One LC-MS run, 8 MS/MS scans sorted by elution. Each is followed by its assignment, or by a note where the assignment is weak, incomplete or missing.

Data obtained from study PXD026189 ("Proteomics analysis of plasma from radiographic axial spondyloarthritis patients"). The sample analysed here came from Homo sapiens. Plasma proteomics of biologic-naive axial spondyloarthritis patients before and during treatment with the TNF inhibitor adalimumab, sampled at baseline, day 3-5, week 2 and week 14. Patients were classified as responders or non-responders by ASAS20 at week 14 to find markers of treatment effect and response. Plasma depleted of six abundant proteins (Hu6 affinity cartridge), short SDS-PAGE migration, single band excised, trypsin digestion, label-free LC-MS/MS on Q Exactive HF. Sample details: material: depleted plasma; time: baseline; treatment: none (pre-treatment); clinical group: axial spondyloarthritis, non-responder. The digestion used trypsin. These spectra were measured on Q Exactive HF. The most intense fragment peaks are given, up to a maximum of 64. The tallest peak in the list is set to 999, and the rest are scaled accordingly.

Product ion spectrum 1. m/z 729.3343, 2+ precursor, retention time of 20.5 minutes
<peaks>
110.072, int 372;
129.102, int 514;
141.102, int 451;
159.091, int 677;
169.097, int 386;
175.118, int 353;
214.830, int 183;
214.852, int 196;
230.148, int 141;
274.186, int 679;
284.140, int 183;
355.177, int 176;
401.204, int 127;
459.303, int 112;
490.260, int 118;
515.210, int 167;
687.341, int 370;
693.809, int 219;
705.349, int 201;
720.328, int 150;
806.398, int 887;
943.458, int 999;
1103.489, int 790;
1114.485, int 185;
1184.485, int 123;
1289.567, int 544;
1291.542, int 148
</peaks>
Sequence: APWC[Carbamidomethyl]HTTNSQ[Deamidated]VR
Confidence: 98%
Precursor error: +1.6 ppm
Peak identities:
- 943.458: y8
- 806.398: y7
- 1103.489: y9
- 274.186: y2
- 159.091: imm W
- 1289.567: y10
- 141.102: a2
- 169.097: b2
- 110.072: imm H
- 687.341: y6-H2O
- 175.118: y1
- 693.809: y11 2+
- 705.349: y6
- 284.140: internal-PW
- 355.177: b3
- 515.210: b4
- 720.328: precursor-H2O 2+
- 1184.485: b10
- 490.260: y4

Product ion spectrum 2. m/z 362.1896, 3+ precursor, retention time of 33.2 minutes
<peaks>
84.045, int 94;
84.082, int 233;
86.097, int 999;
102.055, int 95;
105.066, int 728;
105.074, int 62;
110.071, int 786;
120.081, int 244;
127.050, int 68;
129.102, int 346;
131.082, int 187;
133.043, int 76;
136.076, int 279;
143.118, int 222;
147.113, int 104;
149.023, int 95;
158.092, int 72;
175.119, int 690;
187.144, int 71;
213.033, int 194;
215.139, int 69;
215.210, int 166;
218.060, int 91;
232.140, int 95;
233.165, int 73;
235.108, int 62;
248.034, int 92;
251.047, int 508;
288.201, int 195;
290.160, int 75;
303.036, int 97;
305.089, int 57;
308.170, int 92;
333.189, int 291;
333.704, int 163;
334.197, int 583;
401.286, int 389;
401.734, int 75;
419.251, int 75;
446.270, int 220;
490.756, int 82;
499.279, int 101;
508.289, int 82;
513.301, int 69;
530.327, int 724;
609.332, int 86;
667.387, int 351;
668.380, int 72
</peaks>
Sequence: SC[Carbamidomethyl]GLHQ[Deamidated]LLR
Confidence: 99%
Precursor error: -2.3 ppm
Peak identities:
- 86.097: imm L/I
- 110.071: imm H
- 530.327: y4
- 175.119: y1
- 334.197: y5 2+
- 401.286: y3
- 667.387: y5
- 288.201: y2
- 308.170: internal-GLH
- 218.060: internal-C[Carbamidomethyl]G
- 490.756: y8-NH3 2+
- 133.043: imm C(cam)
- 419.251: y7 2+
- 158.092: y1-NH3
- 513.301: y4-NH3
- 305.089: b3

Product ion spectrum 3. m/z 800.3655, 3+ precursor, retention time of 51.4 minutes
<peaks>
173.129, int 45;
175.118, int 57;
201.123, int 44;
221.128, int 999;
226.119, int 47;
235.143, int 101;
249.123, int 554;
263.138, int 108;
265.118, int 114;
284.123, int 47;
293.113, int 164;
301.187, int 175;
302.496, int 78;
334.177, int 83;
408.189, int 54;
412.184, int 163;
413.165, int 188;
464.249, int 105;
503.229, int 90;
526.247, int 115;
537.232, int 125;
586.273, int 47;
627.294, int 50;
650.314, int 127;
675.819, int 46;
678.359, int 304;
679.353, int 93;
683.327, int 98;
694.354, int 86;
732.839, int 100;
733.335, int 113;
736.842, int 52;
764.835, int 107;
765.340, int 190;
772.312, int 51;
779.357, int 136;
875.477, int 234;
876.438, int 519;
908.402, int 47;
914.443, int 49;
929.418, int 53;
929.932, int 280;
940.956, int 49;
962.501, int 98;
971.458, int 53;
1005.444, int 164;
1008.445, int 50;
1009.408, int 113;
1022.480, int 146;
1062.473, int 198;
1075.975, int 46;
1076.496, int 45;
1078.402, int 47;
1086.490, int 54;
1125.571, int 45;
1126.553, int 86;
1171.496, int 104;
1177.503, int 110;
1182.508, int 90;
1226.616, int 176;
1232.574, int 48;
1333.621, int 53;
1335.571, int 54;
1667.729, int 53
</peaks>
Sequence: TFYEPGEEITYSC[Carbamidomethyl]KP[Oxidation]GYVSR
Confidence: 30%
Peak identities:
- 221.128: a2
- 249.123: b2
- 929.932: y16 2+
- 413.165: internal-EPGE
- 412.184: b3
- 537.232: internal-FYEP
- 526.247: y9-H2O 2+
- 694.354: y6
- 175.118: y1
- 1333.621: y11
- 627.294: internal-PGEEIT
- 1232.574: y10
- 284.123: internal-EPG
- 1075.975: y18 2+

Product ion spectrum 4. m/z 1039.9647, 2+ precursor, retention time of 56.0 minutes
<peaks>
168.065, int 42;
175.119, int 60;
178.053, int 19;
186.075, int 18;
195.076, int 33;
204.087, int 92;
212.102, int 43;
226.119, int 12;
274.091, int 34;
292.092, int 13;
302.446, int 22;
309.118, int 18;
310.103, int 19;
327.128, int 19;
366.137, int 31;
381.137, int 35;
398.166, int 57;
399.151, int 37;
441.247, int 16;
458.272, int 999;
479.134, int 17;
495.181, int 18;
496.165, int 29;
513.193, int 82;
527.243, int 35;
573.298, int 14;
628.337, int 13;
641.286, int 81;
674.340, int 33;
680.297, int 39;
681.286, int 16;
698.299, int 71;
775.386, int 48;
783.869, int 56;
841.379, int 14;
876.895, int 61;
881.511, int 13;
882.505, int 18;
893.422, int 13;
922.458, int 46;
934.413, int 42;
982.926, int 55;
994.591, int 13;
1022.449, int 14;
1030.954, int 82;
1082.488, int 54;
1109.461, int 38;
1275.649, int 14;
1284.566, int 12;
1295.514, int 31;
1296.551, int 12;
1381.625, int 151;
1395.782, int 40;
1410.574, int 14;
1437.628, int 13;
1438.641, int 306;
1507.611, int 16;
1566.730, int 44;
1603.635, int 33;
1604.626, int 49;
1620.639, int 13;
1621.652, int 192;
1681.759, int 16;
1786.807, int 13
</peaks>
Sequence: NPDADKGPW[Oxidation]C[Carbamidomethyl]FTTDPSVR
Confidence: 75%
Peak identities:
- 458.272: y4
- 1438.641: y12
- 1621.652: b14
- 1381.625: y11
- 1030.954: precursor-H2O 2+
- 513.193: b5
- 641.286: b6
- 698.299: b7
- 876.895: y15 2+
- 175.119: y1
- 398.166: b4
- 783.869: y13 2+
- 982.926: y17 2+
- 1082.488: y9
- 1604.626: b14-NH3
- 775.386: y7
- 922.458: y8
- 1566.730: y13
- 212.102: b2
- 934.413: y16 2+
- 680.297: b7-H2O
- 399.151: internal-PDAD
- 381.137: b4-NH3
- 527.243: internal-PDADK
- 674.340: y6
- 195.076: b2-NH3
- 1603.635: b14-H2O
- 496.165: b5-NH3
- 327.128: b3
- 310.103: b3-NH3
- 309.118: b3-H2O
- 495.181: b5-H2O
- 1681.759: y14
- 441.247: y4-NH3
- 681.286: b7-NH3
- 573.298: y5
- 841.379: y14 2+
- 1284.566: y10

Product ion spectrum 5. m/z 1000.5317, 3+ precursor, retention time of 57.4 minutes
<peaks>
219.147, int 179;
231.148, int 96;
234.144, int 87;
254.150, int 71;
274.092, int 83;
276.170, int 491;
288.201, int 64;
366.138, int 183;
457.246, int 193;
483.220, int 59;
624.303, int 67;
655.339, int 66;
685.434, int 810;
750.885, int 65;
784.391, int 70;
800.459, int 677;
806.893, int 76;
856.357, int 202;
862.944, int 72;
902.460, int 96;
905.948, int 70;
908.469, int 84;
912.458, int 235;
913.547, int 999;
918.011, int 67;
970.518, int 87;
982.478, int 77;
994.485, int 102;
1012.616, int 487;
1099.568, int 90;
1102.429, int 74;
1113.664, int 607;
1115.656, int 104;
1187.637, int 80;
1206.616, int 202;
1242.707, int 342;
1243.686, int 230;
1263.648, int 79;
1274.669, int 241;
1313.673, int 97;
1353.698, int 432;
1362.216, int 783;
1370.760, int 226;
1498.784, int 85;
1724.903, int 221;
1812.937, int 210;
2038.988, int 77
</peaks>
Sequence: FKPTLSQQ[Deamidated]QKSPEQQETVLDGNLIIR as its M+1 isotope
Confidence: 90%
Peak identities:
- 913.547: y8
- 685.434: y6
- 1362.216: y24 2+
- 800.459: y7
- 1113.664: y10
- 276.170: b2
- 1012.616: y9
- 1353.698: b12-H2O
- 1242.707: y11
- 1274.669: b11
- 1370.760: y12
- 1724.903: y15
- 1206.616: y21 2+
- 457.246: b4-NH3
- 1313.673: y23 2+
- 970.518: y17 2+
- 908.469: y24 3+
- 1187.637: b10
- 750.885: b13 2+
- 288.201: y2
- 483.220: internal-PEQQ

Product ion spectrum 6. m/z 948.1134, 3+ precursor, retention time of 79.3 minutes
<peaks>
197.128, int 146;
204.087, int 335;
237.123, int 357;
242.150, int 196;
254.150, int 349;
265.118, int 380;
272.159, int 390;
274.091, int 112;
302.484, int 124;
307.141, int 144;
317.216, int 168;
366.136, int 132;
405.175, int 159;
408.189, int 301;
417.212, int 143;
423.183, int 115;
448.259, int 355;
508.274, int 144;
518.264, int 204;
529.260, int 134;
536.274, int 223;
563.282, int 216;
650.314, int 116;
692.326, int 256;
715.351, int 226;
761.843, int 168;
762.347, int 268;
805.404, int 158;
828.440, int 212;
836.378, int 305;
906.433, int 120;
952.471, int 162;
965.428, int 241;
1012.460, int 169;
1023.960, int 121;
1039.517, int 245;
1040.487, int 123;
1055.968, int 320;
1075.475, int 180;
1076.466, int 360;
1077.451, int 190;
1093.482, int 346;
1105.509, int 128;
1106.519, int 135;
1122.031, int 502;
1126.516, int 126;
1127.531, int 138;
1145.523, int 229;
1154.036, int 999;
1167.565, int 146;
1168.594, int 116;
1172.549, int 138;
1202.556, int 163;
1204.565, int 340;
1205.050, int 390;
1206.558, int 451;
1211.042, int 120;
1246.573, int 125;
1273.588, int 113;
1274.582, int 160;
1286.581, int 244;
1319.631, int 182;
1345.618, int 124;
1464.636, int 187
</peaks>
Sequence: GITYTPVSSTNEKDM[Oxidation]YSFLEDMGLK
Confidence: 99%
Precursor error: +3.3 ppm
Peptide ends: one end was not made by the enzyme
Peak identities:
- 1154.036: y20 2+
- 1122.031: y20-CH4SO 2+
- 272.159: b3
- 448.259: y4
- 254.150: b3-H2O
- 1204.565: y21 2+
- 1055.968: y18 2+
- 692.326: y6
- 1039.517: y9
- 1145.523: y20-NH3 2+
- 536.274: b5
- 563.282: y5
- 518.264: b5-H2O
- 1464.636: y12
- 1012.460: y17 2+
- 317.216: y3
- 1202.556: y10
- 952.471: y8
- 805.404: y7
- 508.274: a5
- 417.212: b4-H2O
- 1172.549: y21-CH4SO 2+
- 1105.509: y19 2+

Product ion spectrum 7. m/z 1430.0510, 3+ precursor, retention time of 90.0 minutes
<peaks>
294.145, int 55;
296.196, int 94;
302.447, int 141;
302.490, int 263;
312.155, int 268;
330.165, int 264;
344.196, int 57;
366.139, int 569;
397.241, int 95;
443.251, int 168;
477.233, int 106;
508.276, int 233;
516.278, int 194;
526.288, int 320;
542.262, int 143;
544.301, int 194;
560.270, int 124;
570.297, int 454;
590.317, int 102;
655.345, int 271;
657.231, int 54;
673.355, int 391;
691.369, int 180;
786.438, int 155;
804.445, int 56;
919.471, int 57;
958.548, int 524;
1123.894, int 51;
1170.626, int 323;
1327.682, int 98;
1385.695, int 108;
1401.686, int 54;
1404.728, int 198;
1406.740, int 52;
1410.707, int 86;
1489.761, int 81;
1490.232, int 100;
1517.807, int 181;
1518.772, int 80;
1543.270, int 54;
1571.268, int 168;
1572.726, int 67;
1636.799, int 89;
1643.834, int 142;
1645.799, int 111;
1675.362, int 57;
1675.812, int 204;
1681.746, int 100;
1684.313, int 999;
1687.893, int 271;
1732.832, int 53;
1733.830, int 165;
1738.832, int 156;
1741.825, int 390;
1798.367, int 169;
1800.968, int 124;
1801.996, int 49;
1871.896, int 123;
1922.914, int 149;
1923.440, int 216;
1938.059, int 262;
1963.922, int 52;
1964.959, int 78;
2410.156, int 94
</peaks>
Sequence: ETVLTFIDPEGSEVDMVEEIDHIGIISFPDFKIPSNPR as its M+2 isotope
Confidence: 90%
Peak identities:
- 1684.313: y30 2+
- 958.548: y8
- 570.297: y5
- 673.355: b6-H2O
- 1741.825: y31 2+
- 1170.626: y10
- 526.288: b5-H2O
- 1687.893: y15
- 312.155: b3-H2O
- 330.165: b3
- 1938.059: y17
- 1675.812: y30-NH3 2+
- 1404.728: y12
- 544.301: b5
- 1517.807: y13
- 691.369: b6
- 1798.367: y32 2+
- 1571.268: y28 2+
- 443.251: b4
- 786.438: b7-H2O
- 1800.968: y16
- 1871.896: y33 2+
- 477.233: internal-TFID
- 1490.232: y26-H2O 2+
- 1327.682: y23 2+
- 397.241: y7-H2O 2+
- 919.471: b8
- 804.445: b7
- 1732.832: y31-H2O 2+

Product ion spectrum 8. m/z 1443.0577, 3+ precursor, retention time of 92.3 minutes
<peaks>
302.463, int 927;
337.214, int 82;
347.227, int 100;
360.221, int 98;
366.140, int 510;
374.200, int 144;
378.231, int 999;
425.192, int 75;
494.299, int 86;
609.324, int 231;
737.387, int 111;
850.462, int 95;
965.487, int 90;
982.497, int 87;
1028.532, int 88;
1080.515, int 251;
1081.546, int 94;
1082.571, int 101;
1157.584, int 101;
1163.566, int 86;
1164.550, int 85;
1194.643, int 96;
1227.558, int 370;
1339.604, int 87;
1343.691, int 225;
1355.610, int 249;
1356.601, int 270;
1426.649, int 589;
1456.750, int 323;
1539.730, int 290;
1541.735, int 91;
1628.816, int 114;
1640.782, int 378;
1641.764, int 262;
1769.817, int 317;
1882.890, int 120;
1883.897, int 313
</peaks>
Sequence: FDPAKLDQIESVITATSAN[Deamidated]TQLVLETLAQM[Oxidation]DDLQDFLSK as its M+1 isotope
Confidence: 70%
Also possible: FDPAKLDQIESVITATSANTQ[Deamidated]LVLETLAQM[Oxidation]DDLQDFLSK as its M+1 isotope (confidence 15%)
Peak identities, assuming the first:
- 1426.649: y12
- 1640.782: y14
- 1227.558: y10
- 1456.750: b13
- 1769.817: y15
- 1883.897: y16 M+1
- 1539.730: y13
- 1080.515: y9
- 1355.610: y11
- 609.324: y5
- 1343.691: b12
- 1882.890: y16
- 737.387: y6
- 1157.584: b10
- 347.227: y3
- 850.462: y7
- 965.487: y8
- 1028.532: b9
- 982.497: y17-H2O 2+
- 494.299: y4